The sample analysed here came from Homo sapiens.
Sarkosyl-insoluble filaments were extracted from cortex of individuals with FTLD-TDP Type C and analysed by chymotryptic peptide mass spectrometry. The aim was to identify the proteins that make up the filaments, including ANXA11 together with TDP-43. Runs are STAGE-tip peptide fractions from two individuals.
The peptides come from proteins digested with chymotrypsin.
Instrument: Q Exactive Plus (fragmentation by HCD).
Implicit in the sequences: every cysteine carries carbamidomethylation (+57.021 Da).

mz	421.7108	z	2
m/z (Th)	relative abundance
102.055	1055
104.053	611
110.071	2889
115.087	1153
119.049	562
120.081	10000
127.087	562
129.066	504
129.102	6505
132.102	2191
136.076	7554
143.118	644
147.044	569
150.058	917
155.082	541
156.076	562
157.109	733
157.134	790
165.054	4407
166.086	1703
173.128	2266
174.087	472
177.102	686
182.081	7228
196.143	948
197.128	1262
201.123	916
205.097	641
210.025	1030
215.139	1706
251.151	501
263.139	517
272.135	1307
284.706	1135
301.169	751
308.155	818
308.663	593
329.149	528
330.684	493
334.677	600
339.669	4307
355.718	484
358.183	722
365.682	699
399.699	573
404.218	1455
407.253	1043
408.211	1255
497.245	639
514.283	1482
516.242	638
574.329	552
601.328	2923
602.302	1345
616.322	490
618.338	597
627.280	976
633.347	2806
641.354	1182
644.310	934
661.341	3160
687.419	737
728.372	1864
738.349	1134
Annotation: y1 at 182.081, y2 at 329.149, y6 at 728.372, b3 at 358.183, b6 at 661.341, b5-NH3 at 497.245, b6-NH3 at 644.310, a2 at 174.087, a6 at 633.347, imm(F) at 120.081, imm(Y) at 136.076
Proposed sequence: NSRVGFY, fairly high, 90%
Calculated monoisotopic mass: 841.4083 Da
Mass error: -1.4 ppm
Explained intensity: 36%
Bond coverage: 4 of 6
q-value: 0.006
Protein: Myc box-dependent-interacting protein 1 (BIN1, O00499)
Protein positions: 232-238
Organism: Homo sapiens
Neutral mass: 841.407 Da